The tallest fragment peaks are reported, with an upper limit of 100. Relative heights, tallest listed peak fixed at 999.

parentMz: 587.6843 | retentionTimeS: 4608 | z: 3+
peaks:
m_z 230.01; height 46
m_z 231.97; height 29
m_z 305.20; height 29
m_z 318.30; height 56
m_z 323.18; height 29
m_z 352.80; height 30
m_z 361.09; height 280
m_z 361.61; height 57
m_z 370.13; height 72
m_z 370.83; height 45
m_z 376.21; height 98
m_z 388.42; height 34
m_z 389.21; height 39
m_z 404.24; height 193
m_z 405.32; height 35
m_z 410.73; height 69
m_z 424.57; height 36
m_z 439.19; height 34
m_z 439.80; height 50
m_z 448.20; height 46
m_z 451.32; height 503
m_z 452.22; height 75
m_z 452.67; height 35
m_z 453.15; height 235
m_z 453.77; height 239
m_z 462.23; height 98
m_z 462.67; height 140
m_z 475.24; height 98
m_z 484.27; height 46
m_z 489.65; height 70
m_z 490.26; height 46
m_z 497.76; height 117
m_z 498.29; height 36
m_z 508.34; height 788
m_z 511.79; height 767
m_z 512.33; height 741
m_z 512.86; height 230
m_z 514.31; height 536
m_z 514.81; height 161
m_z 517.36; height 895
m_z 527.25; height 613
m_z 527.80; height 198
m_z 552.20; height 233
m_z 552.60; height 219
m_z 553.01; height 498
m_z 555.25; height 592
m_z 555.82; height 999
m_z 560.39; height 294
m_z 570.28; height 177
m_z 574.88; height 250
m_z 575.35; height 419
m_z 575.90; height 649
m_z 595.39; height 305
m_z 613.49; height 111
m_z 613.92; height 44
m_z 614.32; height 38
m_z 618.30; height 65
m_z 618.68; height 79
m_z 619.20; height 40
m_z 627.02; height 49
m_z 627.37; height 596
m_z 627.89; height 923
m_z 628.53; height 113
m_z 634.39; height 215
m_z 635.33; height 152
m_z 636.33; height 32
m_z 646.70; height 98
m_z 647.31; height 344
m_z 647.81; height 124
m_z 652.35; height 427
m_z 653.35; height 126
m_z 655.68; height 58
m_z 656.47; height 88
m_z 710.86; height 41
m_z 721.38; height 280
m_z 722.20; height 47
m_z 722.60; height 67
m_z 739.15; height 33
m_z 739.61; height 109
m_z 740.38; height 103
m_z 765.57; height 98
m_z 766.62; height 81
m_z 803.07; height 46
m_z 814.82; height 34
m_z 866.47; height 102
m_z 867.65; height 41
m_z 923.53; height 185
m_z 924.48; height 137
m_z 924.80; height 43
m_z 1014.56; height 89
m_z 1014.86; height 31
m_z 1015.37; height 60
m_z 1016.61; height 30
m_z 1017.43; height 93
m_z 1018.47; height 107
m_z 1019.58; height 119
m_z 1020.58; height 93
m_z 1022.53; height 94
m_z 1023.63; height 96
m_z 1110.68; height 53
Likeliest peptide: (tmtpro)-LTVFTGVSGSGK(tmtpro)
Confidence in the match: 99%
Modifications: a TMTpro tag on the N-terminus and a TMTpro tag on K12 | Molecular formula: C67[13C]14H135N15[15N]4O23 | Calculated mass: 1760.0329 Da | Share of listed intensity explained: 34% | Backbone bonds with an ion: 8 of 11 | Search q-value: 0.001 | Order not fixed by the main ion series: L1-F4
Ion assignments:
- y1, 451.32
- y2, 508.34
- y3, 595.39
- y4, 652.35
- y5, 739.61
- b4, 765.57
- b5, 866.47
- b6, 923.53
- b6²⁺, 462.67
- b7, 1022.53
- b7²⁺, 511.79
- b8²⁺, 555.82
- b10²⁺, 627.37
- y4-H2O, 634.39
- y5-H2O, 721.38
- b9-H2O²⁺, 574.88
- y1 13C, 452.22
- y4 13C, 653.35
- y5-H2O 13C, 722.20
- b5 13C, 867.65
- b6 13C, 924.48

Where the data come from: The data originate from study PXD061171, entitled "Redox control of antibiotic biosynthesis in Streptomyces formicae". Sample: Streptomyces formicae. Sample conditions: material: whole-cell biomass; medium: SFM agar; time: 5 days growth. Peptides were produced with trypsin as the protease. Acquisition details: instrument Orbitrap Eclipse, fragmentation CID. Fragment m/z values are accurate only to about 0.5.